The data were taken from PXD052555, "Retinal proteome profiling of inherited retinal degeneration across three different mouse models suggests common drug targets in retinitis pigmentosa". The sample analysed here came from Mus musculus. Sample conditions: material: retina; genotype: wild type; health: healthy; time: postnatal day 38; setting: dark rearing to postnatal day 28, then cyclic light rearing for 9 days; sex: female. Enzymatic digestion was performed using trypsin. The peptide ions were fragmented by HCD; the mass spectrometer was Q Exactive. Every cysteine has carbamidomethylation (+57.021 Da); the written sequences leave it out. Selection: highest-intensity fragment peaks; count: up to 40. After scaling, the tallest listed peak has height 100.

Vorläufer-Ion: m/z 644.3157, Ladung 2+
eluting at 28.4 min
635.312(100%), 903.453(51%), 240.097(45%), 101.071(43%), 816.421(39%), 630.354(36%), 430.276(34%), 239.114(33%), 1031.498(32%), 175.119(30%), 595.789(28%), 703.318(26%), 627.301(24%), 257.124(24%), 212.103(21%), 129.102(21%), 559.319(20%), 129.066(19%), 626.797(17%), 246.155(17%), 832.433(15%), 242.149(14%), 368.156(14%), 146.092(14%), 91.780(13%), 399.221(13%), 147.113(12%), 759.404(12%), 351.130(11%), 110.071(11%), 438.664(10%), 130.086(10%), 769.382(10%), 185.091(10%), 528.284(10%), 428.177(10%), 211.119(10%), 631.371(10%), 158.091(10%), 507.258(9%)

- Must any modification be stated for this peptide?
  No, none.

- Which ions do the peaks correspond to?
  a(1)	101.071
y(1)-NH3	158.091
y(1)	175.119
b(2)-H2O	239.114
b(2)-NH3	240.097
y(2)	246.155
b(2)	257.124
b(3)-NH3	368.156
y(4)	430.276
y(10)-H2O++	507.258
y(5)	559.319
y(6)	630.354
parent-H2O++	635.312
y(7)	759.404
y(8)	816.421
y(9)	903.453
y(10)	1031.498

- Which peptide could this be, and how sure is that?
  QQQSGEAEALAR
Reliability: 99%

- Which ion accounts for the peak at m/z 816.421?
  That peak, m/z 816.421, is y(8): the last 8 residues (GEAEALAR), charge 1+.

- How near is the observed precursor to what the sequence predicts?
  The error is -3.6 ppm, given a calculated m/z of 644.3180.